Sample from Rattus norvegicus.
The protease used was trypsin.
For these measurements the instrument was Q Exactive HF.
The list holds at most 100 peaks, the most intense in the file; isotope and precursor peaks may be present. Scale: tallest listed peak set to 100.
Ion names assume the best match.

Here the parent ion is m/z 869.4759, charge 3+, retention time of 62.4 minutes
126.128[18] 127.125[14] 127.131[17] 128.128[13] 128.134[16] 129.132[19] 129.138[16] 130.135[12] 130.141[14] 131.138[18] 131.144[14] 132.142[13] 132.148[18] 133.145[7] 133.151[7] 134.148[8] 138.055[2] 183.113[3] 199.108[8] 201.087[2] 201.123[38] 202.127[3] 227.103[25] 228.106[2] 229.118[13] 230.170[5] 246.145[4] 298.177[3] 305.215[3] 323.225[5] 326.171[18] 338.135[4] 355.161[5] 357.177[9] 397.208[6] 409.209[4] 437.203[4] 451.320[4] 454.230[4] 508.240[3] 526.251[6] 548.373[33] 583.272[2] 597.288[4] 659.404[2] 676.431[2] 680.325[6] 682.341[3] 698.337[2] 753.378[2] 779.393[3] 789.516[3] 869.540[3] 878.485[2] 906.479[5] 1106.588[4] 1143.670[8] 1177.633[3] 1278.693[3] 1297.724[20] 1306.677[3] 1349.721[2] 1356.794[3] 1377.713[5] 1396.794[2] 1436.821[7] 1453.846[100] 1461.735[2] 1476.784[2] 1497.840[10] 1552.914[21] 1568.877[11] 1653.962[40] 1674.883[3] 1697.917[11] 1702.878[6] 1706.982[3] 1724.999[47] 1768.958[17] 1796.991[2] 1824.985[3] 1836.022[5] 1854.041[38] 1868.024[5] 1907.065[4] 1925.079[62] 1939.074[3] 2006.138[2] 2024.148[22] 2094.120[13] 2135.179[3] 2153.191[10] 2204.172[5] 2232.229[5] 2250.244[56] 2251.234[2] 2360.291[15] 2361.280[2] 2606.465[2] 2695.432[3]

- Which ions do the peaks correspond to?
  451.320: y1, 548.373: y2, 676.431: y3, 789.516: y4, 1143.670: y8, 1356.794: y10, 1453.846: y11, 1552.914: y12, 1653.962: y13, 1724.999: y14, 1854.041: y15, 1925.079: y16, 2024.148: y17, 2153.191: y18, 2250.244: y19, 229.118: b2, 357.177: b3, 454.230: b4, 583.272: b5, 682.341: b6, 753.378: b7, 659.404: y3-NH3, 1436.821: y11-NH3, 1706.982: y14-H2O, 1836.022: y15-H2O, 1907.065: y16-H2O, 2006.138: y17-H2O, 2135.179: y18-H2O, 2232.229: y19-H2O, 2360.291: y20-H2O, 437.203: b4-NH3, 201.123: a2, 199.108: internal PE-CO, 201.087: internal AE, 227.103: internal PE, 298.177: internal TVP, 326.171: internal PEV, 355.161: internal QPE, 397.208: internal PEVA, 526.251: internal PEVAE, 597.288: internal PEVAEA, 305.215: tag ion, 126.128: reporter ion, 127.125: reporter ion, 127.131: reporter ion, 128.128: reporter ion, 128.134: reporter ion, 129.132: reporter ion, 129.138: reporter ion, 130.135: reporter ion, 130.141: reporter ion, 131.138: reporter ion, 131.144: reporter ion, 132.142: reporter ion, 132.148: reporter ion, 133.145: reporter ion, 133.151: reporter ion, 134.148: reporter ion, 202.127: a2 isotope, 228.106: internal PE isotope, 2251.234: y19 isotope, 2361.280: y20-H2O isotope

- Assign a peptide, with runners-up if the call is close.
  DIQPEVAEATVPGRPGAELQPK(tmtpro), 99%

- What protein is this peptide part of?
  Mitochondrial proton/calcium exchanger protein (Letm1, Q5XIN6), residues 492 to 513.

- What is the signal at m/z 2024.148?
  Ion y17 is the peak at m/z 2024.148: the last 17 residues (VAEATVPGRPGAELQPK), charge 1+.

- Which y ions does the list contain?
  y1, y2, y3, y4, y8, y10, y11, y12, y13, y14, y15, y16, y17, y18 and y19.